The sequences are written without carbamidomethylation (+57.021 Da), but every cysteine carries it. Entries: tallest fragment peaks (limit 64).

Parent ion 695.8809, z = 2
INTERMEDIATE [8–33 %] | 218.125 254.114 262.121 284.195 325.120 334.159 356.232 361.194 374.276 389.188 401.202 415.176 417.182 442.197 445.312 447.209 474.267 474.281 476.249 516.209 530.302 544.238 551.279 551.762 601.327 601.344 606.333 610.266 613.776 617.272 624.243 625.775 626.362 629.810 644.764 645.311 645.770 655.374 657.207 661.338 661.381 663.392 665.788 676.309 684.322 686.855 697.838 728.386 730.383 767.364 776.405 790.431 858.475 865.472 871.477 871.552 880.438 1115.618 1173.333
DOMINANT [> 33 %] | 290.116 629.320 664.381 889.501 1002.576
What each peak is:
374.28  y3+ +VKK
445.31  y4+ +A
661.38  y6+ +TD
790.43  y7+ +E
889.50  y8+ +V
1002.58  y9+ +L
290.12  b3+ +M[Oxidation]AA
389.19  b4+ +V
601.34  b6+ +LV
730.38  b7+ +E
871.48  y8-H2O+
262.12  a3+
284.20  int(AVL)
Assignment: M[Oxidation]AAVLVETDAVKK (confidence 99%)
PTMs: oxidation on M1; Formula: C60H107N15O20S; Calculated mass: 1389.7538 Da; Precursor mass error: -4.7 ppm; Bond coverage: 7 of 12; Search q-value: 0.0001; Protein match: Chemoreceptor McpA (mcpA, Q00986); Taxon: Caulobacter vibrioides; Order not shown by the fragments: M1-A3, T8-D9, V11-K13

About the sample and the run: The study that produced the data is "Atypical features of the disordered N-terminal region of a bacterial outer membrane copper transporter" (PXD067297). Sample from Caulobacter vibrioides NA1000. The sample: strain: NA1000; medium: PYE. The digestion used trypsin. The instrument used was timsTOF Pro.